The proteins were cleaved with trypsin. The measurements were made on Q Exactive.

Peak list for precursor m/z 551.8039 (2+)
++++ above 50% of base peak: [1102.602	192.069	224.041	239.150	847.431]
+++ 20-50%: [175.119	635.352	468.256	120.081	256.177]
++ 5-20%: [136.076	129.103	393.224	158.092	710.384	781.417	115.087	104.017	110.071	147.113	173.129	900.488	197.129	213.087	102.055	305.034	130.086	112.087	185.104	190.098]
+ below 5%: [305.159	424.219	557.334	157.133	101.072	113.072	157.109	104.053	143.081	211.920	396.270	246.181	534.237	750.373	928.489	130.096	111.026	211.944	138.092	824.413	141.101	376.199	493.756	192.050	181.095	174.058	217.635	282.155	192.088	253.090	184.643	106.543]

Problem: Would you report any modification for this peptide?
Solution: Negative.

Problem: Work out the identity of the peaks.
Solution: 175.119 (y1 +R), 393.224 (y3 +AF), 635.352 (y5 +IE), 750.373 (y6 +D), 847.431 (y7 +P), 424.219 (y7 2+), 256.177 (b2 +VR), 468.256 (b4 +PD), 710.384 (b6 +IE), 781.417 (b7 +A), 928.489 (b8 +F), 157.109 (y1-H2O), 158.092 (y1-NH3), 305.159 (y2-NH3), 376.199 (y3-NH3), 493.756 (y8-NH3 2+), 239.150 (b2-NH3), 900.488 (a8), 1102.602 (parent), 213.087 (int(PD)), 102.055 (immonium E), 112.087 (immonium R-NH3), 120.081 (immonium F)

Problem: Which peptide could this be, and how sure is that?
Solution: {"VRPDIEAFR": "99%"}

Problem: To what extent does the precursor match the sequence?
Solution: Calc. m/z 551.8038, error +0.1 ppm.

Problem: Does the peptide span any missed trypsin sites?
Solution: It has none.